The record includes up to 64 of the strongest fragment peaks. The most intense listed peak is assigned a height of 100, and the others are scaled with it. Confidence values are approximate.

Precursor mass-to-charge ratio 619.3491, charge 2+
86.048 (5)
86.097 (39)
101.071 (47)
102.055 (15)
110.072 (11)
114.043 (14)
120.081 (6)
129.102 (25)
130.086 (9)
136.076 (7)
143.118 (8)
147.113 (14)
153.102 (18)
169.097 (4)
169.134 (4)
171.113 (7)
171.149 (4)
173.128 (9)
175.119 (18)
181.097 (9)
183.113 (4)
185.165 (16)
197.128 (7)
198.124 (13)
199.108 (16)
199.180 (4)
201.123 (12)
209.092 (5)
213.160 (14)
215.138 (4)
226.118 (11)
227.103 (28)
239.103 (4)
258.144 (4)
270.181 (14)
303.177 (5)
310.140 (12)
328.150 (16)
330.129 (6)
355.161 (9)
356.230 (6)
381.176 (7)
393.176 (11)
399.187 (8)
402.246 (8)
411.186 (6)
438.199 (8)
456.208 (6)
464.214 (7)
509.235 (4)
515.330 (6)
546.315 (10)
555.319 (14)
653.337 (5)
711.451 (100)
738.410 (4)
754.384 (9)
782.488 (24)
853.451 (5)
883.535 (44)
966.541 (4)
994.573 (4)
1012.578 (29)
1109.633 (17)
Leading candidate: (+57.02)-APETAPVIVQR [strong, 85%]
Molecular formula: C54H92N16O17; Intensity explained: 69%; Bonds covered: 9 of 10; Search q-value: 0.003; Protein: Coenzyme F420 hydrogenase subunit alpha (frhA, P19496); Position in protein: 51-61; Precursor neutral mass: 1236.684 Da
Assignments: 86.10 imm L/I, 101.07 a1, 102.06 imm E, 169.10 internal AP, 169.13 internal PV-CO, 175.12 y1, 185.17 internal VI-CO, 197.13 internal PV, 198.12 a2, 199.11 internal PE-CO, 209.09 internal PE-H2O, 213.16 internal VI, 226.12 b2, 227.10 internal PE, 303.18 y2, 310.14 internal PET-H2O, 328.15 internal PET, 355.16 b3, 356.23 y6++, 399.19 internal PETA, 402.25 y3, 438.20 b4-H2O, 456.21 b4, 509.24 b5-H2O, 515.33 y4, 546.32 y10-H2O++, 555.32 y10++, 711.45 y6, 782.49 y7, 883.54 y8, 994.57 y9-H2O, 1012.58 y9, 1109.63 y10

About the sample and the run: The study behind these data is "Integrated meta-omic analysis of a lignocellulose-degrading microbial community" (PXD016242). Recorded for this sample: organism: SEM1b microbial consortium (Ruminiclostridium thermocellum, Coprothermobacter proteolyticus, Methanothermobacter thermautotrophicus and others); material: cells from culture; medium: spruce cellulose medium; time: 23 h. The protease used was trypsin. The instrument in this experiment was Q Exactive; ions were fragmented by HCD.